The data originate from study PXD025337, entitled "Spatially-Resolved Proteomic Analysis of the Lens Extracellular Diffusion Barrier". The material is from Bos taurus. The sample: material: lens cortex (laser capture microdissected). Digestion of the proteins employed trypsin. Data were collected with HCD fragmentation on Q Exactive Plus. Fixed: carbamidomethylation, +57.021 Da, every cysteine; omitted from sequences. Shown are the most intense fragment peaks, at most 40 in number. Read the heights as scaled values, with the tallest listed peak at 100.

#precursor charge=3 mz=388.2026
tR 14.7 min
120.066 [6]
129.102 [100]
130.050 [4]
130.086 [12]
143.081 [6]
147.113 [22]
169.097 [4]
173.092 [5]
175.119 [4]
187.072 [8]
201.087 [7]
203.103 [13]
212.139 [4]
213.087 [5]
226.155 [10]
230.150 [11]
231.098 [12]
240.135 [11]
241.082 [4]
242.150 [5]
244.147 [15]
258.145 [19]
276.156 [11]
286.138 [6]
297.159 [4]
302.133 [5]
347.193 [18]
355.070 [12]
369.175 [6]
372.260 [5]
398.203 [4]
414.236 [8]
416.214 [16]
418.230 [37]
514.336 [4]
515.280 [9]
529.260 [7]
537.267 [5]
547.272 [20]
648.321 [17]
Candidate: TKQ[Deamidated]GVTEAAEK (prob. 98%)
Mods: deamidation on Q3
Molecular formula: C48H83N13O20
Precursor mass error: -1.5 ppm
Share of listed intensity explained: 79%
Precursor neutral mass: 1161.586 Da
Assigned peaks: 129.10: y1-H2O, 130.09: y1-NH3, 143.08: internal AA, 147.11: y1, 173.09: internal EA-CO, 187.07: internal Q[Deamidated]G, 201.09: internal EA, 203.10: internal TE-CO, 212.14: b2-H2O, 213.09: internal TE-H2O, 230.15: b2, 231.10: internal TE, 258.15: b5++, 276.16: y2, 286.14: internal Q[Deamidated]GV, 302.13: internal TEA, 347.19: y3, 398.20: b4-H2O, 414.24: internal KQ[Deamidated]GV, 416.21: b4, 418.23: y4, 515.28: b5, 529.26: y5-H2O, 547.27: y5, 648.32: y6